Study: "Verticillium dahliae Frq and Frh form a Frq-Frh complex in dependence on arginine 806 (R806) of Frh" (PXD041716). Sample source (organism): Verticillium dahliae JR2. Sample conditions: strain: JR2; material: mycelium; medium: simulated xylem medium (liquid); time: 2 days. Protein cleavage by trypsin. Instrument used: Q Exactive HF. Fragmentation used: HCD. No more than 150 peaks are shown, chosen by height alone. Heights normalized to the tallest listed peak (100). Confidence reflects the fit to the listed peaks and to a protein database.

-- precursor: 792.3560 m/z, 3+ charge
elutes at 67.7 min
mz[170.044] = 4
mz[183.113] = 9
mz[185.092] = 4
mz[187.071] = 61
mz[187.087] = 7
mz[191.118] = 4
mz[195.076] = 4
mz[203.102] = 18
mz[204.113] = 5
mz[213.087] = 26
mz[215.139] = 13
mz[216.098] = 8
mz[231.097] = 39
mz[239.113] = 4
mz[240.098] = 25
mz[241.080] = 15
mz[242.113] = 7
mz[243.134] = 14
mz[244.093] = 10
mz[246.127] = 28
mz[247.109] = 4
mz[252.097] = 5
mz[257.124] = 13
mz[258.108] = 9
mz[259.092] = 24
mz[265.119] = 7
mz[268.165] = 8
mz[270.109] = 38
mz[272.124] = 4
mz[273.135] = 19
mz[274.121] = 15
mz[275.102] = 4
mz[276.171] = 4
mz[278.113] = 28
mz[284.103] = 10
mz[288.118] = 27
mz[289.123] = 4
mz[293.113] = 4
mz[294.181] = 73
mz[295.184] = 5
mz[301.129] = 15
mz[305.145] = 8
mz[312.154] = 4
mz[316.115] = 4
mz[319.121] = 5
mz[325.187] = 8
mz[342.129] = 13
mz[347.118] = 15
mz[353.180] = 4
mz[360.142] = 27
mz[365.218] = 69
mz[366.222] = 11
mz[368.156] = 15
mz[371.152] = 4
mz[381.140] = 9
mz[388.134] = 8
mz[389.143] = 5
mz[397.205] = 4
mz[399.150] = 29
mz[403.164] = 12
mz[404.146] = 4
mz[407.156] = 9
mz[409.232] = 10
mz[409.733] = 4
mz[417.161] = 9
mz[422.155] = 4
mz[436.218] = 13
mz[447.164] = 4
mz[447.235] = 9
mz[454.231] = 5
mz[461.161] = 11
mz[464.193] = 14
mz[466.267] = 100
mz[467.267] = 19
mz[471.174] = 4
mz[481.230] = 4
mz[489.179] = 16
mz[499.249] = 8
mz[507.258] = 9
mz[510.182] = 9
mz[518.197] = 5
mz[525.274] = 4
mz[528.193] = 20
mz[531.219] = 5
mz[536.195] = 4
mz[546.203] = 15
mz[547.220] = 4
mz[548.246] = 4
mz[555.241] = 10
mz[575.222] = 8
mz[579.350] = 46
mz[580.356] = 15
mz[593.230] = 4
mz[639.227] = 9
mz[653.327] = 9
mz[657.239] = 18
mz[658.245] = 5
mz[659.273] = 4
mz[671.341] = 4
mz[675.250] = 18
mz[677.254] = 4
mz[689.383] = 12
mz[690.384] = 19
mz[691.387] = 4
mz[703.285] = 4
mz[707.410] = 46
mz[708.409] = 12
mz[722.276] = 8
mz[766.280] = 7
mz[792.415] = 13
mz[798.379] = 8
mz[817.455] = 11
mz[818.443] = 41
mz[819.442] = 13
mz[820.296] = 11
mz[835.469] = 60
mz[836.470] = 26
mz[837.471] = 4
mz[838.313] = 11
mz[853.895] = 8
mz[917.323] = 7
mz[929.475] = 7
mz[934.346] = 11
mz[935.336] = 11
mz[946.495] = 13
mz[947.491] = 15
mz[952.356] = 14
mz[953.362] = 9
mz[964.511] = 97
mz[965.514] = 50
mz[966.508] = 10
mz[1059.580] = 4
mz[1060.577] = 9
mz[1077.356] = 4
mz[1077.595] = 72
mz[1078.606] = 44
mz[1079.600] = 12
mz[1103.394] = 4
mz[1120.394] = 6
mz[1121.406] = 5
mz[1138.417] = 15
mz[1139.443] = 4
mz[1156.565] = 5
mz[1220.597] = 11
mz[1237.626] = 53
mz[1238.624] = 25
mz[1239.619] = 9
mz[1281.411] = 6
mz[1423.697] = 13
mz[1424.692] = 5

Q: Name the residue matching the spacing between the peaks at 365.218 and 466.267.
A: The gap equals 101.049 and corresponds to threonine (T), which has a residue mass of 101.048.

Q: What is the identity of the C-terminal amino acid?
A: Residue: lysine (K).

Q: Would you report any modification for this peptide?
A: Yes. To report: carbamidomethylation on C10.

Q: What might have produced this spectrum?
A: GETEEEYNWC[+57.0215]LEQQLTAFK
Estimated confidence: 0.99
Not ruled out: -

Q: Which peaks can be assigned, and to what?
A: y3(2+) = 183.113; b2 = 187.071; ET-CO internal = 203.102; ET-H2O internal = 213.087; LT internal = 215.139; ET internal = 231.097; EQ-H2O internal = 240.098; EE-H2O internal = 241.080; LE internal = 243.134; C[+57.0215]L-CO internal = 246.127; QQ internal = 257.124; EQ internal = 258.108; EE internal = 259.092; EY-CO internal = 265.119; b3-H2O = 270.109; NW-CO internal = 273.135; C[+57.0215]L internal = 274.121; EY-H2O internal = 275.102; y2-H2O = 276.171; YN internal = 278.113; b3 = 288.118; b3+i = 289.123; EY internal = 293.113; y2 = 294.181; y2+i = 295.184; NW internal = 301.129; WC[+57.0215]-CO internal = 319.121; ETE-H2O internal = 342.129; WC[+57.0215] internal = 347.118; ETE internal = 360.142; y3 = 365.218; y3+i = 366.222; EEE internal = 388.134; EYN-H2O internal = 389.143; b4-H2O = 399.150; C[+57.0215]LE internal = 403.164; EEY-H2O internal = 404.146; EYN internal = 407.156; y7-H2O(2+) = 409.232; y7-H2O(2+)+i = 409.733; b4 = 417.161; EEY internal = 422.155; NWC[+57.0215] internal = 461.161; YNW internal = 464.193; y4 = 466.267; y4+i = 467.267; LEQQ internal = 499.249; b5-H2O = 528.193; EEYN internal = 536.195; b5 = 546.203; y5 = 579.350; y5+i = 580.356; b6-H2O = 657.239; b6-H2O+i = 658.245; b6 = 675.250; y6-NH3 = 690.384; y6-NH3+i = 691.387; y6 = 707.410; y6+i = 708.409; y7-H2O = 817.455; y7-NH3 = 818.443; y7-NH3+i = 819.442; b7-H2O = 820.296; y7 = 835.469; y7+i = 836.470; y7+2i = 837.471; b7 = 838.313; b8-H2O = 934.346; b8-NH3 = 935.336; y8-H2O = 946.495; y8-NH3 = 947.491; b8 = 952.356; b8+i = 953.362; y8 = 964.511; y8+i = 965.514; y9-H2O = 1059.580; y9-NH3 = 1060.577; y9 = 1077.595; y9+i = 1078.606; y9+2i = 1079.600; y10-NH3 = 1220.597; y10 = 1237.626; y10+i = 1238.624; y10+2i = 1239.619; y11 = 1423.697; y11+i = 1424.692

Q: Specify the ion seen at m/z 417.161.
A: For m/z 417.161, the assignment is b4: the first 4 residues (GETE), charge 1+.

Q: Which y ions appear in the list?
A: y2, y3, y4, y5, y6, y7, y8, y9, y10 and y11.

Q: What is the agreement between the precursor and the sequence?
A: The error is +1.6 ppm, given a calculated m/z of 792.3547.

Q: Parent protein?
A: Adenosylhomocysteinase (BJF96_g5168, A0A2J8F7L7), residues 105 to 123.